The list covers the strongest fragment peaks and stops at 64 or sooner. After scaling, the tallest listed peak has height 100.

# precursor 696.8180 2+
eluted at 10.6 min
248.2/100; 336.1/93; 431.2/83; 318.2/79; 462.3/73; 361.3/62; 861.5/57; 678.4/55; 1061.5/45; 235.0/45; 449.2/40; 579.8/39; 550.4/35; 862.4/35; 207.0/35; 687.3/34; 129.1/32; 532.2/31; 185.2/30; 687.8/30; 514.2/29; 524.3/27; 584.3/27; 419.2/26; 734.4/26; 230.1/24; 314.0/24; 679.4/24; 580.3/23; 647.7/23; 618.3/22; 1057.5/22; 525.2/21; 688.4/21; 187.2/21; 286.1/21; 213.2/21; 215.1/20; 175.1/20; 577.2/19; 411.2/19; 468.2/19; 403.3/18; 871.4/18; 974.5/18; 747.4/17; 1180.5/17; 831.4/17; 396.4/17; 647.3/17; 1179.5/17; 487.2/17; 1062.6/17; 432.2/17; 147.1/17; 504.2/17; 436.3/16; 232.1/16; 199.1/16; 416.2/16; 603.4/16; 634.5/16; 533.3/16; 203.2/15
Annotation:
175.1 y(1)
232.1 y(2)
361.3 y(3)
603.4 y(5)
734.4 y(6)
871.4 y(7)
436.3 y(7)++
1057.5 y(9)
579.8 y(10)++
235.0 b(2)
336.1 b(3)
215.1 y(2)-NH3
318.2 b(3)-H2O
504.2 b(5)-H2O
207.0 a(2)
687.3 prec-H2O++
Peptide: AYTGEHMEIEGR
Est. probability: 95%
Modified residues: none
Chemical formula: C58H89N17O21S
Calculated mass: 1391.6140 Da
Explained intensity: 29%
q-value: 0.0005
Protein match: SnoaL-like domain-containing protein (Nmar_1077, A9A4J5)
Order not shown by the fragments: A1-Y2, G4-E5, E8-I9

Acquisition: Species sampled: Nitrosopumilus maritimus SCM1. Sample details: strain: SCM1; material: whole cells; medium: trace metal clean medium with 1 mM ammonia. The digesting enzyme was trypsin. Instrument = Orbitrap Fusion. MS2 resolution: low (0.5 m/z tolerance).